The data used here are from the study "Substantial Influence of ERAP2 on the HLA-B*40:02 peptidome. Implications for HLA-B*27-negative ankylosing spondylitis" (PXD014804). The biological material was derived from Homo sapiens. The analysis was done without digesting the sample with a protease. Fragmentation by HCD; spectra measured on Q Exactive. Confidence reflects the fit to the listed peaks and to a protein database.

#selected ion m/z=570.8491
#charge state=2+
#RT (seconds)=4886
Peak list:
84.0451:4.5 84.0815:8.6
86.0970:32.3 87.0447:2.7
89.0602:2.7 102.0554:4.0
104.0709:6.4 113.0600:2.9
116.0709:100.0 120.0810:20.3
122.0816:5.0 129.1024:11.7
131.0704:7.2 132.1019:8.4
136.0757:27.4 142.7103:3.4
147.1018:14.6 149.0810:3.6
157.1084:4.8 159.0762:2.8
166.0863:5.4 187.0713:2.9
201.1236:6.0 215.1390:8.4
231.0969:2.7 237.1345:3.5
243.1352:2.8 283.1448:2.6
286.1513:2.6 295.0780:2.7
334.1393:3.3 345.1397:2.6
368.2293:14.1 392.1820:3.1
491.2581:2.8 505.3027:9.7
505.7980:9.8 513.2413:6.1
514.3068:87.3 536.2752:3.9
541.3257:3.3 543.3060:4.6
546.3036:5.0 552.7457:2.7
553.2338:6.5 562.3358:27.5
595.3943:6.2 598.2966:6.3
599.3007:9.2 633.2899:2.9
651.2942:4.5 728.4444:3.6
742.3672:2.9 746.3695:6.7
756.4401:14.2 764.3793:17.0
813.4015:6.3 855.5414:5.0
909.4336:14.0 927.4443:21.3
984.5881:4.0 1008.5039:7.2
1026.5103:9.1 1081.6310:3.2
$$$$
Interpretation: REFIPLPRL (confidence 0.99)
Mods: none; Formula: C54H89N15O12; Calculated monoisotopic mass: 1139.6815 Da; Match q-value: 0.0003; Source protein: Nucleolar pre-ribosomal-associated protein 1 (URB1, O60287); Neutral mass: 1139.684 Da
Peak annotations: 84.0451 = imm(E-H2O); 86.0970 = imm(L/I); 102.0554 = imm(E); 120.0810 = imm(F); 132.1019 = y1; 286.1513 = b2; 368.2293 = y3-NH3; 505.3027 = b8(2+); 546.3036 = b4; 562.3358 = precursor-NH3(2+); 595.3943 = y5; 728.4444 = a6; 756.4401 = b6; 855.5414 = y7; 984.5881 = y8